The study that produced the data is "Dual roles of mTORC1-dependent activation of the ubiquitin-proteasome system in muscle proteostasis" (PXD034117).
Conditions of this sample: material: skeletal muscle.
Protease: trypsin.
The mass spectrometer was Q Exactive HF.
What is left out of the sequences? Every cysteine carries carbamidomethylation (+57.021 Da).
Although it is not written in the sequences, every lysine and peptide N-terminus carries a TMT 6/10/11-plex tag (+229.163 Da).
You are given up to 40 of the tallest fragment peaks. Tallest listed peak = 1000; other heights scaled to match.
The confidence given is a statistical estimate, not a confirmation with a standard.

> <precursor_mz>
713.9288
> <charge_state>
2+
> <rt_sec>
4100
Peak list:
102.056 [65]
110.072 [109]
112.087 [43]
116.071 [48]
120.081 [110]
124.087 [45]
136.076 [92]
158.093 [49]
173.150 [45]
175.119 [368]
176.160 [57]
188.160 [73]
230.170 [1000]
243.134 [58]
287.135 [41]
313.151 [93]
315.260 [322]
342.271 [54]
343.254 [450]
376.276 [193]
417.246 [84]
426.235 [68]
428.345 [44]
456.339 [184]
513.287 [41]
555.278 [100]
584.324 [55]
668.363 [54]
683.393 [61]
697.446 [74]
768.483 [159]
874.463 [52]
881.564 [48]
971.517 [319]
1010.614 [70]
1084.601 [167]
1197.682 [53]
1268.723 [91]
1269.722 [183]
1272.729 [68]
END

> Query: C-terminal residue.
R, arginine.

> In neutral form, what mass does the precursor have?
1425.843 Da, i.e. (m/z − 1.00728) × 2.

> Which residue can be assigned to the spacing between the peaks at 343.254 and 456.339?
The gap is 113.085, which matches leucine or isoleucine (L/I), residue mass 113.084.

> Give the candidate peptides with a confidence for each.
ILPSGALEIER
ID confidence: very strong, 99%

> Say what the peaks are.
{"230.170": "intact tag", "343.254": "b1", "175.119": "y1", "315.260": "a1", "971.517": "y9", "456.339": "b2", "1084.601": "y10", "768.483": "b6", "555.278": "internal PSGALE", "313.151": "internal PSGA", "417.246": "y3", "697.446": "b5", "1010.614": "b8", "426.235": "internal PSGAL", "102.056": "immonium E", "243.134": "internal LE", "874.463": "y8", "158.093": "y1-NH3", "881.564": "b7", "428.345": "a2", "112.087": "immonium R-NH3", "287.135": "y2-NH3"}

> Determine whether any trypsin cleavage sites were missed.
No missed cleavages.

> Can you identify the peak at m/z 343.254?
m/z 343.254, ion b1, the first residue (I), charge 1+.